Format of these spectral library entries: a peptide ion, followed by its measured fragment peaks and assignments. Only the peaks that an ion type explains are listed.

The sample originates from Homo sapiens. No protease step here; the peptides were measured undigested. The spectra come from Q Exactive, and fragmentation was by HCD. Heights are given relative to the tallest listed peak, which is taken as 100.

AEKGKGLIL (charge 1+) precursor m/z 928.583
(84.045,4) "Imm-E-H2O"
(84.081,22) "Imm-K-NH3"
(86.097,17) "Imm-L/I"
(314.219,11) "internal KGK"
(514.298,41) "b5+"
(543.389,11) "y5+"
(571.319,12) "b6+"
(684.405,49) "b7+"
(797.489,100) "b8+"
(910.579,6) "parent-H2O+"
Probability correct: 0.98

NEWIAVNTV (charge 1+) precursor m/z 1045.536
(86.097,14) "Imm-L/I"
(159.092,30) "Imm-W"
(216.098,9) "a2+"
(244.093,25) "b2+"
(285.156,5) "internal AVN"
(315.166,12) "y3-H2O+"
(333.177,6) "y3+"
(371.208,13) "internal WIA"
(386.204,10) "internal AVNT"
(402.175,6) "a3+"
(430.172,100) "b3+"
(485.275,9) "y5-H2O+"
(543.254,54) "b4+"
(586.301,9) "a5+"
(597.267,15) "b5-NH3+"
(614.294,63) "b5+"
(685.369,8) "a6+"
(696.336,10) "b6-NH3+"
(713.361,26) "b6+"
(1027.525,5) "parent-H2O+"
Probability correct: 0.99

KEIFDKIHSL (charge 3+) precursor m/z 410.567
(86.097,100) "Imm-L/I"
(88.040,5) "Imm-D"
(110.072,19) "Imm-H"
(120.081,38) "Imm-F"
(132.102,32) "y1+"
(201.123,7) "y2-H2O+"
(215.139,24) "internal EI-CO"
(219.134,28) "y2+"
(240.134,9) "b2-H2O+"
(241.118,18) "b2-NH3+"
(243.134,9) "internal EI"
(251.151,12) "internal IH"
(299.189,6) "y5++"
(338.183,9) "y3-H2O+"
(354.202,12) "b3-NH3+"
(356.192,13) "y3+"
(371.229,8) "b3+"
(404.893,40) "parent-NH3+++"
(430.233,5) "y7++"
(451.268,6) "y4-H2O+"
(469.276,8) "y4+"
(486.778,6) "y8++"
(494.271,6) "internal DKIH"
(497.771,11) "b8-NH3++"
(506.285,10) "b8++"
(541.288,7) "b9-NH3++"
(542.294,11) "y9-H2O++"
(597.373,7) "y5+"
(616.297,7) "b5-NH3+"
(633.325,5) "b5+"
(712.398,9) "y6+"
(841.457,6) "y7-H2O+"
(859.467,14) "y7+"
Probability correct: 0.99

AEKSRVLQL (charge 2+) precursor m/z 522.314
(84.045,9) "Imm-E-H2O"
(84.081,28) "Imm-K-NH3"
(86.097,100) "Imm-L/I"
(101.071,12) "Imm-Q"
(102.055,17) "Imm-E"
(132.102,39) "y1+"
(173.092,63) "a2+"
(201.087,62) "b2+"
(242.150,24) "y2-H2O+"
(243.134,29) "y2-NH3+"
(260.160,12) "y2+"
(413.761,11) "y7-NH3++"
(422.274,45) "y7++"
(447.762,10) "b8-H2O++"
(448.258,12) "b8-NH3++"
(456.768,35) "b8++"
(477.793,8) "y8-H2O++"
(486.795,11) "y8++"
(513.311,10) "parent-H2O++"
(513.796,18) "parent-NH3++"
(572.315,6) "b5+"
(671.384,9) "b6+"
(715.447,43) "y6+"
(756.471,6) "a7+"
(784.468,30) "b7+"
(826.518,7) "y7-NH3+"
(843.542,42) "y7+"
Probability correct: 0.99